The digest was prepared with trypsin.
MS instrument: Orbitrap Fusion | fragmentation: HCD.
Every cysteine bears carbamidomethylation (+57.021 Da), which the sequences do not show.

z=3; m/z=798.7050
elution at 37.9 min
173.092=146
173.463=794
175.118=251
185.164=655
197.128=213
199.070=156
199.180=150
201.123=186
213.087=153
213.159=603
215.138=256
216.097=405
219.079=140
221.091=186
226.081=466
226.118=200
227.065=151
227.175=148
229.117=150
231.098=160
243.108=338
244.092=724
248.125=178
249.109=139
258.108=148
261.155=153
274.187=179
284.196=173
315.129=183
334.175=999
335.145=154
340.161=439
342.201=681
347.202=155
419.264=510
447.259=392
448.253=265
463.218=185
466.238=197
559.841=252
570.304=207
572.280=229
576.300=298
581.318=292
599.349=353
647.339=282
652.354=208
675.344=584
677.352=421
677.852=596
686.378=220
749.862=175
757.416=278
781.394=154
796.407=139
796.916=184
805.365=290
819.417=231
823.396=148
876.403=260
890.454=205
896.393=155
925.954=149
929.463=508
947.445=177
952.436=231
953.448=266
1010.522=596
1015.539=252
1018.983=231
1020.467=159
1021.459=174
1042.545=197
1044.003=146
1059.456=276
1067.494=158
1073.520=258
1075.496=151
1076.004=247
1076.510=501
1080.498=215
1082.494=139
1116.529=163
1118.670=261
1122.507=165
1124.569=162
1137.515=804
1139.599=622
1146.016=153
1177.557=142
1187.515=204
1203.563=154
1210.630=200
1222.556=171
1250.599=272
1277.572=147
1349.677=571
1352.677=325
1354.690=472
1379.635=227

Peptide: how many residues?
The peptide is 22 residues long.

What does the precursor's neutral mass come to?
2393.093 Da, which is the difference m/z − 1.00728 multiplied by 3.

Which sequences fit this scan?
#1 NENGEDM[+15.9949]LQHAPLGDASPVEVR: 0.99

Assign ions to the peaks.
y1 at 175.118, y2 at 274.187, y5 at 599.349, y6 at 686.378, y7 at 757.416, y9 at 929.463, y10 at 1042.545, y11 at 1139.599, y11 2+ at 570.304, y12 at 1210.630, y17 2+ at 925.954, y19 2+ at 1018.983, y20 2+ at 1076.004, b2 at 244.092, y20-CH4SO 2+ at 1044.003, y20-NH3 2+ at 1067.494, b2-H2O at 226.081, b2-NH3 at 227.065, a2 at 216.097, y20 2+ iso1 at 1076.510

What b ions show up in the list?
b2.

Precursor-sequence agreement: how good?
Calculation gives m/z 798.7045, hence an error of +0.6 ppm.

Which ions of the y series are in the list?
y1, y2, y5, y6, y7, y9, y10, y11, y12, y17, y19 and y20.

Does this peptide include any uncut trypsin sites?
None.